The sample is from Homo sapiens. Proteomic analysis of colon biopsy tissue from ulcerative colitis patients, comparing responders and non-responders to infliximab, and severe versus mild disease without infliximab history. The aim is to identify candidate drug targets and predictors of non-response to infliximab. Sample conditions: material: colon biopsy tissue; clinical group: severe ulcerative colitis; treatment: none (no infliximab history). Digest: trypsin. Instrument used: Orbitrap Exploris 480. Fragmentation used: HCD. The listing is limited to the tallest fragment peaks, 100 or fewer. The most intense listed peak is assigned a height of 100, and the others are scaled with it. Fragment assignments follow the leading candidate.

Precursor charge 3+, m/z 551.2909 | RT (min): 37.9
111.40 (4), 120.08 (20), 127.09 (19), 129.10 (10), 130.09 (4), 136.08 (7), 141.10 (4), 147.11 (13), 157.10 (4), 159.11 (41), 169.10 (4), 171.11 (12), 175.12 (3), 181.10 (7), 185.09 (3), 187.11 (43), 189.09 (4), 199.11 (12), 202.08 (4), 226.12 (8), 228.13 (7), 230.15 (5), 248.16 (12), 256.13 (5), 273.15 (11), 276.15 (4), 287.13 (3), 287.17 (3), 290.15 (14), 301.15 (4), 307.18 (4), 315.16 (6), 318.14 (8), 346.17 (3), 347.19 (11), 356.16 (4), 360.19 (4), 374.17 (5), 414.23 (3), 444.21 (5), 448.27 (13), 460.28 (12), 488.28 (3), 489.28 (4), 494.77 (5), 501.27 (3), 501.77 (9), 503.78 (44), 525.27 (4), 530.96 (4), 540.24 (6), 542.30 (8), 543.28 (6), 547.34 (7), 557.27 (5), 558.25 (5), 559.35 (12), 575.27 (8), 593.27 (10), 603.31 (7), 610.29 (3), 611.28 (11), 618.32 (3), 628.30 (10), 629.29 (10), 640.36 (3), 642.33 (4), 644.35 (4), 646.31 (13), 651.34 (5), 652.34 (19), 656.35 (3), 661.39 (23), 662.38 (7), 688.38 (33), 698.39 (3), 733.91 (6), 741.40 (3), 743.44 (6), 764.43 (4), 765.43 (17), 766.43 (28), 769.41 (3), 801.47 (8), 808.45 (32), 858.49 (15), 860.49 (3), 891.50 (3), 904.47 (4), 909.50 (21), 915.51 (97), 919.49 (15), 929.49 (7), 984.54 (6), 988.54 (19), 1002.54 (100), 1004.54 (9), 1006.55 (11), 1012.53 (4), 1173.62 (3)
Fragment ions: {"y(1) +K": 147.11, "y(2) +T": 248.16, "y(4) +TV": 448.27, "y(5) +V": 547.34, "y(6) +N": 661.39, "y(7) +F": 808.45, "y(8) +T": 909.50, "y(9) +P": 1006.55, "y(9)²⁺": 503.78, "b(2) +TK[+43.0058]": 273.15, "b(3) +S": 360.19, "b(6) +TGG": 575.27, "b(7) +A": 646.31, "y(1)-H2O": 129.10, "y(1)-NH3": 130.09, "y(2)-H2O": 230.15, "y(8)-H2O": 891.50, "y(9)-H2O": 988.54, "y(9)-H2O²⁺": 494.77, "y(12)-H2O": 1173.62, "b(2)-NH3": 256.13, "b(4)-NH3": 444.21, "b(6)-H2O": 557.27, "b(6)-NH3": 558.25, "b(7)-H2O": 628.30, "b(7)-NH3": 629.29, "a(7)": 618.32, "internal-GAP": 226.12, "internal-TGGA": 287.13, "internal-NVT": 315.16, "internal-NVTV": 414.23, "imm(F)": 120.08}
Best hit: TK[+43.0058]STGGAPTFNVTVTK (85%); alternatively [+43.0058]-TKSTGGAPTFNVTVTK (5%)
Localization is not certain.
Modified residues: carbamylation on K2
Chemical formula: C71H118N20O25
Calculated mass: 1650.8577 Da
Precursor mass error: -4.1 ppm
Bond coverage: 11 of 15
Source protein: Profilin-1 (PFN1, P07737)
Taxon: Homo sapiens
Residues the ladder does not order: T1-K2, T4-G6, T13-V14